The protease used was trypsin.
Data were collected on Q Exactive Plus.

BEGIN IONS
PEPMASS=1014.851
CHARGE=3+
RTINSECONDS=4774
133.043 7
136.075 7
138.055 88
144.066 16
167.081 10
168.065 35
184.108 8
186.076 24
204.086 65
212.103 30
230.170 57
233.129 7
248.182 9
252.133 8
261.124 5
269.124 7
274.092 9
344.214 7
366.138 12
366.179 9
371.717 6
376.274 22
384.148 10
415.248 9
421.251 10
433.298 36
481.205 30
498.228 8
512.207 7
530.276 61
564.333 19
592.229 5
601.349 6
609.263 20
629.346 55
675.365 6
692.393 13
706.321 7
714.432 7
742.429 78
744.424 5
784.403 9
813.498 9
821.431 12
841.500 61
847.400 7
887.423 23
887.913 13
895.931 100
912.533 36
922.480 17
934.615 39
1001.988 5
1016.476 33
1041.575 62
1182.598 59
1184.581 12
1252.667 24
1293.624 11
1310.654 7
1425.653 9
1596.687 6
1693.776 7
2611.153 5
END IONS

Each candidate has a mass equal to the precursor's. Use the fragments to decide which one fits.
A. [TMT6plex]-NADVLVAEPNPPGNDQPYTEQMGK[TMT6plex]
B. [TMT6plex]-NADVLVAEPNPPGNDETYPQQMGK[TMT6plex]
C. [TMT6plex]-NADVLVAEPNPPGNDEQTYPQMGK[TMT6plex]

Choice A ([TMT6plex]-NADVLVAEPNPPGNDQPYTEQMGK[TMT6plex]).

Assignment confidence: near certain
Fragment annotation: 376.274 is y1 | 433.298 is y2 | 564.333 is y3 | 692.393 is y4 | 821.431 is y5 | 922.480 is y6 | 1182.598 is y8 | 1310.654 is y9 | 1693.776 is y13 | 847.400 is y13^2+ | 895.931 is y14^2+ | 344.214 is b1 | 415.248 is b2 | 530.276 is b3 | 629.346 is b4 | 742.429 is b5 | 841.500 is b6 | 912.533 is b7 | 1041.575 is b8 | 1252.667 is b10 | 675.365 is y4-17 | 1293.624 is y9-17 | 887.423 is y14-17^2+ | 601.349 is a4 | 714.432 is a5 | 813.498 is a6 | 184.108 is int(PN-28) | 212.103 is int(PN) | 233.129 is int(PY-28) | 252.133 is int(PPG) | 261.124 is int(PY) | 269.124 is int(PGN) | 384.148 is int(PGND) | 481.205 is int(PPGND) | 512.207 is int(PGNDQ) | 609.263 is int(PPGNDQ) | 136.075 is imm(Y) | 230.170 is whole tag